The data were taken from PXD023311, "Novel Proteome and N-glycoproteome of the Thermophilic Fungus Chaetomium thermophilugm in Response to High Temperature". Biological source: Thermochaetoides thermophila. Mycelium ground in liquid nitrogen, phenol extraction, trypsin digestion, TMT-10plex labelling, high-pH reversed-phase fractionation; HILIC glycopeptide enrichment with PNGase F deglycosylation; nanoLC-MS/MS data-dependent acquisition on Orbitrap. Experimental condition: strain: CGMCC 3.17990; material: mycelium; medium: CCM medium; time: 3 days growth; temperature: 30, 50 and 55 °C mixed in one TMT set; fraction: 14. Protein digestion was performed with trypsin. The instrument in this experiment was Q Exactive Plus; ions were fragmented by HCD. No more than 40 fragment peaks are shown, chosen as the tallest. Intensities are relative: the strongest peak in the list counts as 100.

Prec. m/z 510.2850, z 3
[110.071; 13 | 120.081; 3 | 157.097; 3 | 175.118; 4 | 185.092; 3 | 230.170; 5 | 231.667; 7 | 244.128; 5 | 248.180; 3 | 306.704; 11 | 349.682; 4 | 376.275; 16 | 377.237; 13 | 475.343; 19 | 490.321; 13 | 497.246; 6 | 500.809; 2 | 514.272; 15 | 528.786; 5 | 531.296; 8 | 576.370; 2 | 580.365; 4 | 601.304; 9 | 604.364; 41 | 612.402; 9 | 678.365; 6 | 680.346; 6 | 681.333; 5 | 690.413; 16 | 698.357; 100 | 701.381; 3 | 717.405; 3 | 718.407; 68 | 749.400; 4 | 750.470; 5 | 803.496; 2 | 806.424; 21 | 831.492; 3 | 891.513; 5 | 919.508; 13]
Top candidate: (+229.16)-FINNLPSPNQR - firm
PTMs: a TMT 6/10/11-plex tag on the N-terminus | Calculated monoisotopic mass: 1527.8361 Da | Mass error: -1.9 ppm | Bond coverage: 8 of 10 | From protein: Mitochondrial respiratory chain complexes assembly protein rca1-like protein (CTHT_0029080, G0S820) | Protein positions: 90-100 | Observed mass: 1527.833 Da | Residues the ladder does not order: P8-Q10
Assigned peaks:
imm F	120.081
internal PS-CO	157.097
y1	175.118
internal PS	185.092
intact tag	230.170
y6^2	349.682
b1	377.237
b2	490.321
y4-NH3	497.246
y4	514.272
a3	576.370
y5	601.304
b3	604.364
y6-H2O	680.346
y6-NH3	681.333
a4	690.413
y6	698.357
b4-NH3	701.381
b4	718.407
a5	803.496
b5	831.492
Another precursor seems to contribute: (+229.16)-VSDFAGLHVK(+229.16), 3+, precursor 510.97. Ions: y1 376.275, y2 475.343, b3 531.296, y3 612.402, b4 678.365, b5 749.400, b6 806.424, b7 919.508